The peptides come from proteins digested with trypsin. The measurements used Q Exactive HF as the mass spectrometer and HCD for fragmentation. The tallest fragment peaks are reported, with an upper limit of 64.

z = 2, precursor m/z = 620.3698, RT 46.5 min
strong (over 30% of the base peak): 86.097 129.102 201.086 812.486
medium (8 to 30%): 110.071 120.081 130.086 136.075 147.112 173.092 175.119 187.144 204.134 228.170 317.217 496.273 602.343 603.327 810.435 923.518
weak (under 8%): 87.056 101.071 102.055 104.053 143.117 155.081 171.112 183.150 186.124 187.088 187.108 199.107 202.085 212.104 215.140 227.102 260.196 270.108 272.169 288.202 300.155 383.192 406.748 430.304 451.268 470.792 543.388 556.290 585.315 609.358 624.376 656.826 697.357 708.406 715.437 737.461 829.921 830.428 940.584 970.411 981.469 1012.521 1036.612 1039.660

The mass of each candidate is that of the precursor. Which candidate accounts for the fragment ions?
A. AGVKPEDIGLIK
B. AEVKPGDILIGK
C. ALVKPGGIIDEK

Option B, AEVKPGDILIGK. b and y ion matches: 6 for A, 17 for B and 1 for C.

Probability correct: 99%
Peak annotations: imm(L/I) = 86.097, imm(E) = 102.055, y1-H2O = 129.102, y1-NH3 = 130.086, int IG-CO = 143.117, y1 = 147.112, int PG = 155.081, int IG = 171.112, a2 = 173.092, y2-H2O = 186.124, y2-NH3 = 187.108, b2 = 201.086, y2 = 204.134, int VK = 228.170, int PGD = 270.108, b3 = 300.155, y3 = 317.217, int PGDI = 383.192, y8++ = 406.748, y4 = 430.304, y9++ = 470.792, int PGDIL = 496.273, y5 = 543.388, int PGDILI = 609.358, b7 = 697.357, y7 = 715.437, b8 = 810.435, y8 = 812.486, b9 = 923.518, y9 = 940.584, b10 = 1036.612, y10 = 1039.660